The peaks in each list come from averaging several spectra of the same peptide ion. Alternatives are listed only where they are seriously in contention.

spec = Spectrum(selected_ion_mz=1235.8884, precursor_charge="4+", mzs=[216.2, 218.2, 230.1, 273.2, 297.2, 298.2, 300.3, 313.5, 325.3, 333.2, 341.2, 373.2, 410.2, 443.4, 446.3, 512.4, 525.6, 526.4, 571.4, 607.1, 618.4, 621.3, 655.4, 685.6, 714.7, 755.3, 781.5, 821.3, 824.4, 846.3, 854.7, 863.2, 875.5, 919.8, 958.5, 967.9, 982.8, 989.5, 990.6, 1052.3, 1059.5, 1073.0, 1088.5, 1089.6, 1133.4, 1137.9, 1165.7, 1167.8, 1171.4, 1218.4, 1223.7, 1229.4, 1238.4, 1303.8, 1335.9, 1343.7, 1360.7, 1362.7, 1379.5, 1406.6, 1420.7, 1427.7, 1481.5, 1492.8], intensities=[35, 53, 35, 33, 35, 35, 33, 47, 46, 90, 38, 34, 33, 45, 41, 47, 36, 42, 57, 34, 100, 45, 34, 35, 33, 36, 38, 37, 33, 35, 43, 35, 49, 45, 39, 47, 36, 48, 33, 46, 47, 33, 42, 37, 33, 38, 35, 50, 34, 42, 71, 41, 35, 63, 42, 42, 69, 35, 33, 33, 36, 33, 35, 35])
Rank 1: LDPVTLEVTQAIHN(+0.98)DLKPFGATINNTTQTLWFGNTVNSAVTAIDAK
Chance of being right: 65%
Alternatives: LDPVTLEVTQAIHNDLKPFGATINN(+0.98)TTQTLWFGNTVNSAVTAIDAK 10%; LDPVTLEVTQAIHNDLKPFGATIN(+0.98)NTTQTLWFGNTVNSAVTAIDAK 10%; another sequence or form 15%
Same sequence; the site is what is uncertain.
Protein match: Uncharacterized protein YncE (yncE, P76116)
Position in protein: 74-119
Peaks accounted for for the leading candidate:
218.2  y2
298.2  a3
333.2  y3
446.3  y4
526.4  b5
618.4  y6
824.4  b15^2
875.5  y9
989.5  y10
990.6  y10+i
1088.5  y11
1167.8  b11
1238.4  b23^2
1303.8  y13
1360.7  y14

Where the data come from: The biological source of the sample is Escherichia coli. The experiment used HCD for fragmentation. Fragment masses are of low resolution, good to about 0.5 m/z.